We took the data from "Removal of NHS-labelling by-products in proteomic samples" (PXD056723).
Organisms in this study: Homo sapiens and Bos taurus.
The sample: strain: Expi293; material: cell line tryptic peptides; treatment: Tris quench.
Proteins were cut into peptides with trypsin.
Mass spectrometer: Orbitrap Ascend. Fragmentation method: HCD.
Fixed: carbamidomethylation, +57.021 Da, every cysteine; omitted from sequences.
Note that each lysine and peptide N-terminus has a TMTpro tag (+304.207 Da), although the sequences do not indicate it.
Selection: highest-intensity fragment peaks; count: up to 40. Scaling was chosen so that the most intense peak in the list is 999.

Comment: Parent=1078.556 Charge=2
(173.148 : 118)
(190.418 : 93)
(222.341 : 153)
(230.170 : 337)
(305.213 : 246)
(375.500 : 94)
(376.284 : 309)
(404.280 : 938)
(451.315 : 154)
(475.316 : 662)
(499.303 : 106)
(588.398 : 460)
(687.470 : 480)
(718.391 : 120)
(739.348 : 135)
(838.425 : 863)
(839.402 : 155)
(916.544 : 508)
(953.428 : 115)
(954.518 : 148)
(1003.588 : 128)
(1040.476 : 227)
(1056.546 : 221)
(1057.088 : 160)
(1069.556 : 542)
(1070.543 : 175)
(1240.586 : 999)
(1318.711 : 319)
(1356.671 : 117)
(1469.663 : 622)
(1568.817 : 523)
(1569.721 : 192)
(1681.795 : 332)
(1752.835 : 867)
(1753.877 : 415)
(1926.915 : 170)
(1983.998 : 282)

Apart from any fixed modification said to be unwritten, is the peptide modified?
The answer is no.

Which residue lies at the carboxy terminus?
Arginine [R].

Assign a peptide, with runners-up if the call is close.
VALVNDSLSDVTSTTSSR
Confidence in the match: almost certain, 99%

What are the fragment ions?
  739.348 y_7
  838.425 y_8
  953.428 y_9
  1040.476 y_10
  1240.586 y_12
  1469.663 y_14
  1681.795 y_16
  1752.835 y_17
  404.280 b_1
  475.316 b_2
  588.398 b_3
  687.470 b_4
  916.544 b_6
  1003.588 b_7
  1318.711 b_10
  376.284 a_1
  1069.556 precursor-H2O^2
  305.213 cleaved tag

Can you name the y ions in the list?
y7, y8, y9, y10, y12, y14, y16 and y17.

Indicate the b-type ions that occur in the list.
b1, b2, b3, b4, b6, b7 and b10.